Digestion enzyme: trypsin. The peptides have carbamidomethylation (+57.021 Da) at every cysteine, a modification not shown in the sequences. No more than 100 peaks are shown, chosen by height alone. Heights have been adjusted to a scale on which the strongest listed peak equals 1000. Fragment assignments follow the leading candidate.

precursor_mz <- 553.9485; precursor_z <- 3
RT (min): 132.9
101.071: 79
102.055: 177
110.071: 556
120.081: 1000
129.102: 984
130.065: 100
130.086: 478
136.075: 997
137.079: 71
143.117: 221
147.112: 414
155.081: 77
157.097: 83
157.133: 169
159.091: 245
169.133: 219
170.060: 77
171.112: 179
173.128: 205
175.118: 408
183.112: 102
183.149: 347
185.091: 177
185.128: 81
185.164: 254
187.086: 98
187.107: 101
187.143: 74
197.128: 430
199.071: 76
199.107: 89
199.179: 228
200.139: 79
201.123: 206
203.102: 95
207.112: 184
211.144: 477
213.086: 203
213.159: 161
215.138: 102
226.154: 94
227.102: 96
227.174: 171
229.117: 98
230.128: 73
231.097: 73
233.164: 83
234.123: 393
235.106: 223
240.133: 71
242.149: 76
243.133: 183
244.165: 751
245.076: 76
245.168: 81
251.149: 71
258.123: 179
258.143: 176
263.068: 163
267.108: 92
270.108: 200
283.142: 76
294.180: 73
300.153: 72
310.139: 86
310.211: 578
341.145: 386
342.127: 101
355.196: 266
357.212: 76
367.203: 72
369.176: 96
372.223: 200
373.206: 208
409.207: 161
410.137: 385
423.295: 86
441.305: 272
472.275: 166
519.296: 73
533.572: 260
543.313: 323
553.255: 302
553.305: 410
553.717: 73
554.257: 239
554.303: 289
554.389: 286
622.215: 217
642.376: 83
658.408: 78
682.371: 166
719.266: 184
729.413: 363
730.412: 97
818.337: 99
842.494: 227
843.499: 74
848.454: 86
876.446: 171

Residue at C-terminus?
Lysine, written K.

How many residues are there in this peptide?
15 residues in total.

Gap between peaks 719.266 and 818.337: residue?
Observed 99.071, residue mass 99.068, matched to valine (V).

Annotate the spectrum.
E immonium = 102.055 | F immonium = 120.081 | y1-H2O = 129.102 | y1-NH3 = 130.086 | y1 = 147.112 | y3²⁺ = 187.107 | b2-CH4SO = 199.071 | y2-H2O = 226.154 | int. SVA-H2O = 240.133 | y2 = 244.165 | y2 M+1 = 245.168 | int. SVA = 258.143 | b2 = 263.068 | int. AVE = 300.153 | int. PDP = 310.139 | int. PVI = 310.211 | y3-H2O = 355.196 | int. SVAV = 357.212 | y3 = 373.206 | int. PDPV = 409.207 | b3 = 410.137 | y4 = 472.275 | y5 = 543.313 | b5 = 622.215 | y6 = 642.376 | b6 = 719.266 | y7 = 729.413 | y7 M+1 = 730.412 | b7 = 818.337 | y8 = 842.494 | y8 M+1 = 843.499

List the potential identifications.
  M[Oxidation]DFPDPVISVAVEPK [high, 99%]